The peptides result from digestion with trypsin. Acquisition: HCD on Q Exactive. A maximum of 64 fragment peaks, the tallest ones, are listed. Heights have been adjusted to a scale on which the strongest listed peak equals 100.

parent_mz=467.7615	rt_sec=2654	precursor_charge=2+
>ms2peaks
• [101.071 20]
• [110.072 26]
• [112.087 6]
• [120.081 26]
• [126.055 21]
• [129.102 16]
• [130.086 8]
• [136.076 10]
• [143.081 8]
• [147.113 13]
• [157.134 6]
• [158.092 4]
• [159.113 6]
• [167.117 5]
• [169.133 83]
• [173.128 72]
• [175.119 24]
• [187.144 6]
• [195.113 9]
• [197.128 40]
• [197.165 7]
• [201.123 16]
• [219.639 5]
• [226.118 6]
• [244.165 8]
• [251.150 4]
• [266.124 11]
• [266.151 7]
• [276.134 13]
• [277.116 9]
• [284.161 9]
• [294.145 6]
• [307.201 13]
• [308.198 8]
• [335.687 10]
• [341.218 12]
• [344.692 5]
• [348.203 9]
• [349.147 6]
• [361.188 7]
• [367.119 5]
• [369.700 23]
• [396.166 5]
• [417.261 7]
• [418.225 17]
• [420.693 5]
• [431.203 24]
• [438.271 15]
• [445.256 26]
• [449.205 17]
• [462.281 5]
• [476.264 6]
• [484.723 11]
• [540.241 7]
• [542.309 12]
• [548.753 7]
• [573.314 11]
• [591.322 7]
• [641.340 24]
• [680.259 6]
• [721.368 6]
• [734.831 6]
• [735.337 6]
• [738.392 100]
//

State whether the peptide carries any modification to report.
No modification to report.

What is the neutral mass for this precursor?
M = (m/z − 1.00728) × 2 = 933.508 Da.

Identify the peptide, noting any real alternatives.
VPPPIHQF - almost certain, 98%

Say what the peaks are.
imm(Q) 101.071 | imm(H) 110.072 | imm(F) 120.081 | int. PP-CO 167.117 | a2+ 169.133 | int. PP 195.113 | b2+ 197.128 | int. IH 251.150 | int. HQ 266.124 | y2-H2O+ 276.134 | y2-NH3+ 277.116 | y2+ 294.145 | int. PPI 308.198 | int. PIH 348.203 | y6-NH3++ 361.188 | y6++ 369.700 | y7++ 418.225 | y3+ 431.203 | int. PPIH 445.256 | int. PIHQ 476.264 | int. PPPIH 542.309 | int. PPIHQ 573.314 | y5+ 641.340 | y6-NH3+ 721.368 | y6+ 738.392

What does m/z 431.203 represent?
That peak, m/z 431.203, is y3+: the last 3 residues (HQF), charge 1+.